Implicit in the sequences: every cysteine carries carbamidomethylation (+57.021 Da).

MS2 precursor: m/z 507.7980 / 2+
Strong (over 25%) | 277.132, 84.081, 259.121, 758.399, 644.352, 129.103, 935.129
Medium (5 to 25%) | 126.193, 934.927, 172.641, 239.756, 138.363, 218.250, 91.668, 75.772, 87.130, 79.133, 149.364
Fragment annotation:
y5: 644.352
y6 +N: 758.399
imm(K-17): 84.081
Peptide: KKNPMQLR
ID confidence: 0.90
Modified residues: none | Elemental formula: C43H79N15O11S | Monoisotopic mass: 1013.5804 Da | Mass error: +1.0 ppm | Matched intensity: 24% | Observed mass: 1013.581 Da | Order not fixed by the main ion series: P4-R8

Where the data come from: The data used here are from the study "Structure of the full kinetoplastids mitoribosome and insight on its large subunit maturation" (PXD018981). Species in the dataset: Leishmania tarentolae and Trypanosoma cruzi cruzi. enzyme=trypsin. The measurements were made on Q Exactive.